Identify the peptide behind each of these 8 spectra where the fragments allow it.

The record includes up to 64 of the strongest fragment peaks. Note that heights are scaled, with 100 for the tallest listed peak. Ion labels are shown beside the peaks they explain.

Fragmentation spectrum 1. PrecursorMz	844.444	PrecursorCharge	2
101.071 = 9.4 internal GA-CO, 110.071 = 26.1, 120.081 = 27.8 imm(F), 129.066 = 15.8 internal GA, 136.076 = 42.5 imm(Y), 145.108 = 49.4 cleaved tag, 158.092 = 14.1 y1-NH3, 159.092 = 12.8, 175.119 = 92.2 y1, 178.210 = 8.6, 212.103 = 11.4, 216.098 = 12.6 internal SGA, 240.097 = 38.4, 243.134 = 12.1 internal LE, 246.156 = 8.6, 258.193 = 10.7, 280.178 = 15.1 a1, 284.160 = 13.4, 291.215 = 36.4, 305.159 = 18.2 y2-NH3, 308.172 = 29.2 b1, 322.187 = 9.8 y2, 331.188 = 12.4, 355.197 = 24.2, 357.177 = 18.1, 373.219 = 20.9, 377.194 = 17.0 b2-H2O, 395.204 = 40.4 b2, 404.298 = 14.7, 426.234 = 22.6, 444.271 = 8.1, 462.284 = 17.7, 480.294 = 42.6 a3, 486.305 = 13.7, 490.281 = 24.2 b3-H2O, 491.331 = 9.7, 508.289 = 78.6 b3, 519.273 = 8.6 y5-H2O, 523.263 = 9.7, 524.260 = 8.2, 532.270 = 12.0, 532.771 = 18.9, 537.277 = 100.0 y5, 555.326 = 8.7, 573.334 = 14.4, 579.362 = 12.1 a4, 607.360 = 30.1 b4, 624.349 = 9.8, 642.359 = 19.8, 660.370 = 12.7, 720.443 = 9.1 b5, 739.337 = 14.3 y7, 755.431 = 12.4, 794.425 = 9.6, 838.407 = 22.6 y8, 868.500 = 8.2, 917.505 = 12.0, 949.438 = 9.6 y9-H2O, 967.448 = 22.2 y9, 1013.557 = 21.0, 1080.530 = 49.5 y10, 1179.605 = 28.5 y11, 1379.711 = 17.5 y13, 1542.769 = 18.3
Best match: (itraq4)-YSLVLEVSDSGAFR with an M+1 precursor (firm, 99%)
Order not fixed by the main ion series: S8-D9, S10-A12

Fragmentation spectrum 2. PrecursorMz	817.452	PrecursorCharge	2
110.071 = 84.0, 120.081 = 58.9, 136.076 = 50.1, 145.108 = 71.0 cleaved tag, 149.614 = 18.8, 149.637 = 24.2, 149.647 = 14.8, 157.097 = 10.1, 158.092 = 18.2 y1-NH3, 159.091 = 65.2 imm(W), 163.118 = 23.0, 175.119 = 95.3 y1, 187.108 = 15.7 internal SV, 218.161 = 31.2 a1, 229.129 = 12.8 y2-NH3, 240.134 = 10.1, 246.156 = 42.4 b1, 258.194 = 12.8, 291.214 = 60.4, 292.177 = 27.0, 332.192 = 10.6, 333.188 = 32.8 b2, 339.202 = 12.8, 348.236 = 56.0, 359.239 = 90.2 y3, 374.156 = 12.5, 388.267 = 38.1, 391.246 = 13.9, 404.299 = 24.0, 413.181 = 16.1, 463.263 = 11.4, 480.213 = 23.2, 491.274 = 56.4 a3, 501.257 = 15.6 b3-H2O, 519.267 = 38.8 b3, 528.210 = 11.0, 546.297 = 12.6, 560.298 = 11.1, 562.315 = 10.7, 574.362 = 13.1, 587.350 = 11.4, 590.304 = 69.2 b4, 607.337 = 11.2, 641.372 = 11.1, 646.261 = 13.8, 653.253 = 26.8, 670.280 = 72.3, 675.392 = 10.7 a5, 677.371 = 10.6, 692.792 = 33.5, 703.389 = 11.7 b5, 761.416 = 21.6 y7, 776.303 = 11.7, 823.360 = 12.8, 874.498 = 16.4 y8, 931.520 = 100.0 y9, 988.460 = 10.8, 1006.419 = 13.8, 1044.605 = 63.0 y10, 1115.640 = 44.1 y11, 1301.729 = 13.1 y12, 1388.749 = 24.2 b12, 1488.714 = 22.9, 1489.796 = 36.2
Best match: (itraq4)-TSWAIGLSVTDLAR (firm, 99%)
Cleavage: one end was not made by the enzyme
Order not fixed by the main ion series: S8-D11

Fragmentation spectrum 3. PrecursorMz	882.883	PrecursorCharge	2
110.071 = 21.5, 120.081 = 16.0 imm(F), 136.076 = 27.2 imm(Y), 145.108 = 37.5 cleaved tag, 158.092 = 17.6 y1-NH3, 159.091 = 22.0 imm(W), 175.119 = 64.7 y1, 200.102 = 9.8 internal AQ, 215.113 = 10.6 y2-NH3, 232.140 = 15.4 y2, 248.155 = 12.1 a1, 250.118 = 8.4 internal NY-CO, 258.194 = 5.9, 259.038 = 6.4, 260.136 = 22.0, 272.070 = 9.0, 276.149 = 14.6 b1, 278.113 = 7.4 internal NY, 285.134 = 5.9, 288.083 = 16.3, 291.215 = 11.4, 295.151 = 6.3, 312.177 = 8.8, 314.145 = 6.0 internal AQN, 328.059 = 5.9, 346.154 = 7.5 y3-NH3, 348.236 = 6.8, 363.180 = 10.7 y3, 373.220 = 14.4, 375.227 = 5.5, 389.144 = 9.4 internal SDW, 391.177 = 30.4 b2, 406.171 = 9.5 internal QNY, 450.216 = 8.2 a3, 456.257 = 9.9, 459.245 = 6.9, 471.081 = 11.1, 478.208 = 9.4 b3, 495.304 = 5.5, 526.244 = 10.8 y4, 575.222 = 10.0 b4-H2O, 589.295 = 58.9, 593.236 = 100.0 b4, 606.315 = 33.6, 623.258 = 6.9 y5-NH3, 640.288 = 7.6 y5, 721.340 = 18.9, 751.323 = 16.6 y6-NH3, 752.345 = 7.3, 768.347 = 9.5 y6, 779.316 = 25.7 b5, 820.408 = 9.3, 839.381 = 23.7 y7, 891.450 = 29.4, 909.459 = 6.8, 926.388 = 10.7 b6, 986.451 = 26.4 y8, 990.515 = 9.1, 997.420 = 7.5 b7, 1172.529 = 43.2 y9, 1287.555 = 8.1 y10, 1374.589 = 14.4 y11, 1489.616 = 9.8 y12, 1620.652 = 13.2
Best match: (itraq4)-MDSDWFAQNYMGR (firm, 99%)
Cleavage: one end was not made by the enzyme
Order not fixed by the main ion series: none

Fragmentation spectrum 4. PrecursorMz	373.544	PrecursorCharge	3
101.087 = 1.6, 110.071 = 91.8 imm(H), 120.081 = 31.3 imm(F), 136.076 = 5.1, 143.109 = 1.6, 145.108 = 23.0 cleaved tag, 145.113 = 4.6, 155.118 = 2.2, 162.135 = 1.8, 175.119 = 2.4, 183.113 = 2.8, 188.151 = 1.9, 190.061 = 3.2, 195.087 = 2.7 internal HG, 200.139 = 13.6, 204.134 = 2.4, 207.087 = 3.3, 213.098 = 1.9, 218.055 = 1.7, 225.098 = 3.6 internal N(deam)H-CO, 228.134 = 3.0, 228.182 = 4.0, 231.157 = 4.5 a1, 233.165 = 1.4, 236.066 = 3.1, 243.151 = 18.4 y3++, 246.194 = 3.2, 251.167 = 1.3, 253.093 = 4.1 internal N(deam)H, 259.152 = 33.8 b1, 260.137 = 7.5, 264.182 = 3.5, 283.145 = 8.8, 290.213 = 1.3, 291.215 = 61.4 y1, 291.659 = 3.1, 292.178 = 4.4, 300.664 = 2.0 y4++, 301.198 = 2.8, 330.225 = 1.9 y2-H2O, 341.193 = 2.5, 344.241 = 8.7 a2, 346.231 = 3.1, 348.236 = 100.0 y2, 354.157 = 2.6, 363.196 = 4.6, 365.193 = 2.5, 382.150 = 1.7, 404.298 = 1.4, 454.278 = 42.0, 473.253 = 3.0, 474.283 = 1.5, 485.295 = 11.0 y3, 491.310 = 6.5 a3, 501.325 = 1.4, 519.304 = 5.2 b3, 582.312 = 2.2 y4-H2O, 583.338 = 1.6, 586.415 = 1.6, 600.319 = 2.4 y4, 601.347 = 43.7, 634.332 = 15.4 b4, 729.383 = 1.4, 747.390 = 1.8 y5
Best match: (itraq4)-NLFN(deam)HGK(itraq4) (firm, 99%)
Order not fixed by the main ion series: none

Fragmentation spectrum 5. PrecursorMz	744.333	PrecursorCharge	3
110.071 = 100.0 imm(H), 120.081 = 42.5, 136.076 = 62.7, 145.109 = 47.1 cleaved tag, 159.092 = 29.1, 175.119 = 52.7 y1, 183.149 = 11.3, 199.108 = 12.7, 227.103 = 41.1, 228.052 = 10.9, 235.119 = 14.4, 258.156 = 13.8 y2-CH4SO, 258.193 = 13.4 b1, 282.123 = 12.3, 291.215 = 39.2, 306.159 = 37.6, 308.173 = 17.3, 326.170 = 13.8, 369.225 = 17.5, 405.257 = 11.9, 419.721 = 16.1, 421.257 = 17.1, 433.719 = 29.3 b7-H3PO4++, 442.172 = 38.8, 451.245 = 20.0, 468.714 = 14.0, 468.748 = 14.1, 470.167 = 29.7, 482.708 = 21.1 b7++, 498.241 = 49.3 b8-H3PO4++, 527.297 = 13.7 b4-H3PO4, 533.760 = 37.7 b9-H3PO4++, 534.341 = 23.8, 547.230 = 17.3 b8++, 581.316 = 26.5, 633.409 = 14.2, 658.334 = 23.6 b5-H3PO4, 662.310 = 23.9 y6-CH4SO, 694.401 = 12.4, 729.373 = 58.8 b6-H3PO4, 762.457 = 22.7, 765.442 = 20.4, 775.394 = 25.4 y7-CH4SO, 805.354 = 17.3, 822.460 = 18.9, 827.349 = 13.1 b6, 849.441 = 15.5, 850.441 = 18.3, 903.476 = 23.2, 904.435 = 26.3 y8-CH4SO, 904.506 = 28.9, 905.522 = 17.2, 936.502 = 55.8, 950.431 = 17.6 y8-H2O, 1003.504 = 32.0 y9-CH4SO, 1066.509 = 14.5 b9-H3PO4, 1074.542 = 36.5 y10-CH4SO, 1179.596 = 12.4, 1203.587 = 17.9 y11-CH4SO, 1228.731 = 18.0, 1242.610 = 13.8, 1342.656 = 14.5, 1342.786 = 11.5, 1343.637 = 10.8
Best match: (itraq4)-IAS(ph)EMAHEAVELTSSEM(ox)R (fair, 80%)

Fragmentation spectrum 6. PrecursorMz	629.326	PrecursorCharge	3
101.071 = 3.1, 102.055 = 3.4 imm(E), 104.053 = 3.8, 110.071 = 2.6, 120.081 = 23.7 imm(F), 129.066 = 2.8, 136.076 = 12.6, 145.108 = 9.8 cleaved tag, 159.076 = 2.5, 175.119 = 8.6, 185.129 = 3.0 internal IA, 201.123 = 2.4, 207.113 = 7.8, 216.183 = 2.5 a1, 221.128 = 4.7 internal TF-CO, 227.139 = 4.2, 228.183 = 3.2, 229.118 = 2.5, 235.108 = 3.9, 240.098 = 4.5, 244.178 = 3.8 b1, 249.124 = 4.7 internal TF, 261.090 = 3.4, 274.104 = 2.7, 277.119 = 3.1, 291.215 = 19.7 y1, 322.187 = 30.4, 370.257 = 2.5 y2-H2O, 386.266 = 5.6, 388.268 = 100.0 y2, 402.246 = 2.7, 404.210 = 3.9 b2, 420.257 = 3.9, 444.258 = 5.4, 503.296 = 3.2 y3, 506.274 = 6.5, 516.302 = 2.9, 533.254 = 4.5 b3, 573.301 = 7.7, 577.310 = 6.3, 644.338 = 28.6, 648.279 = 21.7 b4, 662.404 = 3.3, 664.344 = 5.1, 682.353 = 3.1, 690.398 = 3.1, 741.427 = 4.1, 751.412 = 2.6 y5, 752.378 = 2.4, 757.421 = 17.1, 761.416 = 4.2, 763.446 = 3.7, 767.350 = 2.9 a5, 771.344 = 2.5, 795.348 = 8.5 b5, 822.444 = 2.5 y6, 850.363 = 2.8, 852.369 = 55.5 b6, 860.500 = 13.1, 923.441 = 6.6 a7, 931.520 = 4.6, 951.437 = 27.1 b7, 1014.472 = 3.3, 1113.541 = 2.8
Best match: (itraq4)-VC(cam)EDFGVIATFDPK(itraq4) (firm, 99%)
Order not fixed by the main ion series: T10-F11

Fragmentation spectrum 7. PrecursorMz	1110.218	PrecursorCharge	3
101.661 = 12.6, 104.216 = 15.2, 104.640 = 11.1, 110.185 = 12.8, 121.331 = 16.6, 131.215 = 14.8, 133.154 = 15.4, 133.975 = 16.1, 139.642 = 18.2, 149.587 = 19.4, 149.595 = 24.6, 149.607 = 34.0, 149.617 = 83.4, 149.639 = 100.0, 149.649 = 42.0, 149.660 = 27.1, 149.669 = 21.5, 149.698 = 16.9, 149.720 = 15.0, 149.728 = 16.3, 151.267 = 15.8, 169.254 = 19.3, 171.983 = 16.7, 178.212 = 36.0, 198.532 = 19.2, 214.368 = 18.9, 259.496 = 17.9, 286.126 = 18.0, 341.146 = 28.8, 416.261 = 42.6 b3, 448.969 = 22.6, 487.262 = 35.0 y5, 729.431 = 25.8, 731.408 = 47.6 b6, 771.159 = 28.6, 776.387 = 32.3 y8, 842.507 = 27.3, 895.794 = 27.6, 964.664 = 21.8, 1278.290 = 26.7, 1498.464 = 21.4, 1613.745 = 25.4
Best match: (itraq4)-TVAISDAAQLPQDYC(cam)TTPGGTLFSTTPGGTR with an M+1 precursor (tentative, 60%)

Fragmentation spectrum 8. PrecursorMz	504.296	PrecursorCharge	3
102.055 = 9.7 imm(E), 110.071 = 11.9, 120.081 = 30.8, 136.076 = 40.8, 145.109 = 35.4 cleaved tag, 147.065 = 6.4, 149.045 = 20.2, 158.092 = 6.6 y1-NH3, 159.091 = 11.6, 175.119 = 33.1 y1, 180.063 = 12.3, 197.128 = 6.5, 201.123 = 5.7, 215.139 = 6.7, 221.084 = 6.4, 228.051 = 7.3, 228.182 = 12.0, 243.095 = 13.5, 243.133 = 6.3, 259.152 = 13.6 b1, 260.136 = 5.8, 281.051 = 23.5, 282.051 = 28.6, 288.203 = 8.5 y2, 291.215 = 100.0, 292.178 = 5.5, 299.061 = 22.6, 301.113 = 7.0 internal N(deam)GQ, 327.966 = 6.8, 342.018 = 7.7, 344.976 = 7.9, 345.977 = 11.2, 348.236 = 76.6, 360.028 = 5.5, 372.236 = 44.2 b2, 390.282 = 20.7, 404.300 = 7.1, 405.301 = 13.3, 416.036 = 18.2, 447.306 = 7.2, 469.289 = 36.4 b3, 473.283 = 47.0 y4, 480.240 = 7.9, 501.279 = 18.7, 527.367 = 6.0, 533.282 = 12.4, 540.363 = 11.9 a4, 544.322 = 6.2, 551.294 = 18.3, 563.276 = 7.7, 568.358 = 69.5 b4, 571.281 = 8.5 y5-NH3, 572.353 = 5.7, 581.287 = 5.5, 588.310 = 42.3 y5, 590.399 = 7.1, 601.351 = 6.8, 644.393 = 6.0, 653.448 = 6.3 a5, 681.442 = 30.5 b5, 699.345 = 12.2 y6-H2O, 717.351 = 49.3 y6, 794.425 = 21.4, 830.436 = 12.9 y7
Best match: (itraq4)-NLPVLIEN(deam)GQLR (firm, 99%)
Order not fixed by the main ion series: G9-Q10

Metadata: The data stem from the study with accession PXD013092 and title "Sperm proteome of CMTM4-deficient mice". Species of origin: Mus musculus. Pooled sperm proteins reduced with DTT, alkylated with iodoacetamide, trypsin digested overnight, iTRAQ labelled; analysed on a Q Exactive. Conditions of this sample: material: sperm; itraq mix: Cmtm4 knockout and wild type. Protease used: trypsin. Spectrometer: Q Exactive.